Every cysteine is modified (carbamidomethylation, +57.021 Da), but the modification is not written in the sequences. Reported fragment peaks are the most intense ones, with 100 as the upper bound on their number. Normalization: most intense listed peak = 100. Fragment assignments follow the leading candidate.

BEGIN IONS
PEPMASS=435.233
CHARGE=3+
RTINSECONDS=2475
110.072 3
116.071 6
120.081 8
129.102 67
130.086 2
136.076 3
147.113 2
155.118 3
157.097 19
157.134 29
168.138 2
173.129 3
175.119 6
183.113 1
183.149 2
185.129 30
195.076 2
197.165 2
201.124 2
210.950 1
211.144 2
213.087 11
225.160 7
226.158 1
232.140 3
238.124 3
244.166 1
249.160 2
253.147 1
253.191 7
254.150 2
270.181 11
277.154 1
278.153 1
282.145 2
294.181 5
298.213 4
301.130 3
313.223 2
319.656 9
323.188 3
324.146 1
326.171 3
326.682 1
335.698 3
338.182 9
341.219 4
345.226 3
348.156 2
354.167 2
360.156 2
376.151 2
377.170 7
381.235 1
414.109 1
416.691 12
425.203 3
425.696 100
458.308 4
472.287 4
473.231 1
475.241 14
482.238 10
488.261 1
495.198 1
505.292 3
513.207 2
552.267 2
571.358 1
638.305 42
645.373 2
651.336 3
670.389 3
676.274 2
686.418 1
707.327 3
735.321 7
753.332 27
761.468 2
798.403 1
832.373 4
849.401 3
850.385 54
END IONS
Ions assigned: 175.12 is y1 +R | 338.18 is y2 +Y | 475.24 is y3 +H | 238.12 is y3++ | 638.31 is y4 +Y | 319.66 is y4++ | 753.33 is y5 +N(deam) | 377.17 is y5++ | 850.39 is y6 +P | 425.70 is y6++ | 482.24 is y7++ +I | 157.10 is b2 +GV | 270.18 is b3 +L | 341.22 is b4 +A | 129.10 is a2 | 313.22 is a4 | 157.13 is int(LA-CO) | 183.15 is int(IP-CO) | 185.13 is int(LA) | 211.14 is int(IP) | 213.09 is int(PN(deam)) | 298.21 is int(LAI) | 301.13 is int(YH) | 326.17 is int(IPN(deam)) | 376.15 is int(PN(deam)Y) | 513.21 is int(PN(deam)YH) | 676.27 is int(PN(deam)YHY) | 110.07 is imm H | 136.08 is imm Y
Likeliest peptide: GVLAIPN(deam)YHYR
How sure: 99%
Elemental formula: C61H90N16O16
Bonds covered: 9 of 10
Source protein: Hydroperoxide isomerase ALOXE3 (ALOXE3, Q9BYJ1)
Residues: 499-509
Measured neutral mass: 1302.677 Da
Order taken from the database: G1-V2

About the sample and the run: The sample was taken from Homo sapiens. The protein sample was treated with trypsin for digestion. The spectra were recorded with HCD fragmentation.